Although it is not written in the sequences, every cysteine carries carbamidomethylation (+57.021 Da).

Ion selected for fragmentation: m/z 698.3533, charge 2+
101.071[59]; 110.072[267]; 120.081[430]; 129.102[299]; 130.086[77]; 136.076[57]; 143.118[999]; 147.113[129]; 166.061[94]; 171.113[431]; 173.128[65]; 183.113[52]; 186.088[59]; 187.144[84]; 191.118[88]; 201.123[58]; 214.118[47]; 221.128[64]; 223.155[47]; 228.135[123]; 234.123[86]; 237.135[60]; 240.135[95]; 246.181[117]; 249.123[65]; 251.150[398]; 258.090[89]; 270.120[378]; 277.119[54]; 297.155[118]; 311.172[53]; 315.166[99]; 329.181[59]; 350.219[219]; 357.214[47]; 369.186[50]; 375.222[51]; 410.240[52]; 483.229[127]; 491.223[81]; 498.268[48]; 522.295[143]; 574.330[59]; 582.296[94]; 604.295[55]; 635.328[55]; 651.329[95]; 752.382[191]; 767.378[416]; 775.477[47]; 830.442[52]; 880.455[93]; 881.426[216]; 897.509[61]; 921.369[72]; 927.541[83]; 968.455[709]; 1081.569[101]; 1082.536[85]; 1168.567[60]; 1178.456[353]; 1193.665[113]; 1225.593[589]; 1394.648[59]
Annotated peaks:
y1 +K: 147.113
y2 +V: 246.181
y3 +E: 375.222
y4 +F: 522.295
y5 +E: 651.329
y6 +T: 752.382
y7 +E: 881.426
y8 +S: 968.455
y10 +SL: 1168.567
y11 +G: 1225.593
b2 +AV: 171.113
b3 +G: 228.135
b4 +S: 315.166
y1-H2O: 129.102
y1-NH3: 130.086
y3-H2O: 357.214
y11-H2O^2: 604.295
b4-H2O: 297.155
b5-H2O: 410.240
a2: 143.118
SL-CO internal: 173.128
SL-H2O internal: 183.113
SL internal: 201.123
EF-CO internal: 249.123
EF internal: 277.119
Imm-F: 120.081
Candidate sequences:
1) AVGSLSETEFEVK, probability 99%
Mods: none
Calculated mass: 1394.6929 Da
Mass error: -0.6 ppm
Matched intensity: 55%
Bonds covered: 11 of 12
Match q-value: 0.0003
Protein match: Clu domain-containing protein (NEMVEDRAFT_v1g60050, A7RFD0)
Location: 636-648
Taxon: Nematostella vectensis
Neutral mass: 1394.692 Da
Residues whose order the peaks leave open: A1-V2

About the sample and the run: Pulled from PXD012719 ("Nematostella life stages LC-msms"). The sample derives from Nematostella vectensis. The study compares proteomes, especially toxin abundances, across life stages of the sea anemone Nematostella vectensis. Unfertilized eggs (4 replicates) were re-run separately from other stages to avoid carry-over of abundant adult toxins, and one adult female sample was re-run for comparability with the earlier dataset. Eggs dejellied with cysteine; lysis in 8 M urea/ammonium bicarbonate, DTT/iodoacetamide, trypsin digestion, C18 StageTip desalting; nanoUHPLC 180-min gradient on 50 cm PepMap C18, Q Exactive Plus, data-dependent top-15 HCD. Digestion: trypsin. Multiply charged fragments may be listed at their singly charged m/z, since the data were charge-deconvoluted.